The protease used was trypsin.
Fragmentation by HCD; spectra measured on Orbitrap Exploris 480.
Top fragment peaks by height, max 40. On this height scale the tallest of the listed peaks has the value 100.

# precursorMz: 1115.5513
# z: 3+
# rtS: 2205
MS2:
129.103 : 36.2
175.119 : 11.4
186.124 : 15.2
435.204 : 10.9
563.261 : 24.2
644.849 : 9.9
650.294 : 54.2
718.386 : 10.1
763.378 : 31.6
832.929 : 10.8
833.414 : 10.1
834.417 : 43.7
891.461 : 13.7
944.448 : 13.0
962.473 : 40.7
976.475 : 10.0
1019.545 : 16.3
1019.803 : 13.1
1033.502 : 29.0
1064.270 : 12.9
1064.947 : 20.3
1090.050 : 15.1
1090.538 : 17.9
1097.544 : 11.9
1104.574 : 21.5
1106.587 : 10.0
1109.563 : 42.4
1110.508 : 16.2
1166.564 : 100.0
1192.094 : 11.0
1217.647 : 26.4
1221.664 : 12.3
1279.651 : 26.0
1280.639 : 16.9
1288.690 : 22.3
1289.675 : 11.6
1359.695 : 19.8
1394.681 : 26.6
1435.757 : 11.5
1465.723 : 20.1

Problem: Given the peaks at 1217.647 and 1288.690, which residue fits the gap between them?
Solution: The difference is 71.043, which corresponds to alanine (A), residue mass 71.037.

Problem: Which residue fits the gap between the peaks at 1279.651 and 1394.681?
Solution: For a gap of 115.030, the match is aspartate (D), with residue mass 115.027.

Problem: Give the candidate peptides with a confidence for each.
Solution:
- GKYGEEKVNVIAFGGDGGTADIGFQALSGAMER 0.99

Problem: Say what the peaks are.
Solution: 175.119 y1; 435.204 y3; 563.261 y5; 650.294 y6; 763.378 y7; 834.417 y8; 962.473 y9; 1166.564 y11; 1279.651 y12; 1394.681 y13; 1465.723 y14; 186.124 b2; 891.461 b8; 1104.574 b10; 1217.647 b11; 1288.690 b12; 644.849 b12++; 1435.757 b13; 718.386 b13++; 832.929 b16++; 1033.502 b21++; 1090.050 b22++; 1192.094 b24++

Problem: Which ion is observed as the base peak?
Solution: Peak at m/z 1166.564, assigned y11: the last 11 residues (GFQALSGAMER), charge 1+.